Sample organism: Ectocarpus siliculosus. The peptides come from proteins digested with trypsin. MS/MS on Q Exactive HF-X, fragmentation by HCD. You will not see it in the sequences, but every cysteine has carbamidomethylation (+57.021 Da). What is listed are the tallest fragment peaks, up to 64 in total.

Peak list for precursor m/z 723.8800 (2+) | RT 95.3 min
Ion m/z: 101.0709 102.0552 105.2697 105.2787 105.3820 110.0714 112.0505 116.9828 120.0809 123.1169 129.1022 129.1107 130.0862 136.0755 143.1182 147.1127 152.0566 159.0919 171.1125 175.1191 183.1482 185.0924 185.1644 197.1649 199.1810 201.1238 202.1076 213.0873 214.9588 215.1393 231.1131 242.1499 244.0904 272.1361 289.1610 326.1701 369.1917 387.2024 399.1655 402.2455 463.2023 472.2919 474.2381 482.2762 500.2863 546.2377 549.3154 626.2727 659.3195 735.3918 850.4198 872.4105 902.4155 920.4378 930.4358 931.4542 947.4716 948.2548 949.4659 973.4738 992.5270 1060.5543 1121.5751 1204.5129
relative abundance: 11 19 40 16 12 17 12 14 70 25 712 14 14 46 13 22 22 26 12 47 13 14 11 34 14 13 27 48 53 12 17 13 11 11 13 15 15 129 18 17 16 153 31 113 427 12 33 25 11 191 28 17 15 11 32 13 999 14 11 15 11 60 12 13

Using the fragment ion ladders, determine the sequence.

Precursor at m/z 723.8800 and 2+, hence neutral mass 1445.745 Da.

We read the y series from the C-terminus, starting from water plus a proton (19.018):
y1 175.1191: +156.1013 = R
y2 289.1610: +114.0419 = N
y3 402.2455: +113.0845 = L/I
y4 549.3154: +147.0699 = F
y5 735.3918: +186.0764 = W
y6 850.4198: +115.0280 = D
y7 947.4716: +97.0518 = P
y8 1060.5543: +113.0827 = L/I
Last y ion to whole peptide (MH+): 386.20 = a gap of unknown composition

From a start of one proton (1.007), the b ions read from the N-terminal end:
b(n) 387.2024: +386.1951 = a gap of unknown composition
b(n) 500.2863: +113.0839 = L/I

So far the sequence reads <386.1951>LPDWFLNR, with masses in place of the unread parts. Each L may be isoleucine.

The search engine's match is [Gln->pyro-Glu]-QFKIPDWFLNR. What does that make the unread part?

[Gln->pyro-Glu]-QFK weighs 386.195, for the gap of 386.1951.
Its calculated mass is 1445.746 Da, and the precursor gives 1445.745.

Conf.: 99%
Ions assigned: 947.4716: y7, 500.2863: b4, 735.3918: y5, 472.2919: a4, 387.2024: b3, 482.2762: b4-H2O, 120.0809: Imm-F, 1060.5543: y8, 213.0873: PD internal, 175.1191: y1, 549.3154: y4, 930.4358: y7-NH3, 474.2381: y7++, 850.4198: y6, 159.0919: Imm-W, 399.1655: PDW internal, 402.2455: y3, 231.1131: a2, 369.1917: b3-H2O, 326.1701: IPD internal, 185.0924: PD-CO internal, 289.1610: y2, 546.2377: PDWF internal, 659.3195: PDWFL internal, 101.0709: Imm-Q, 272.1361: y2-NH3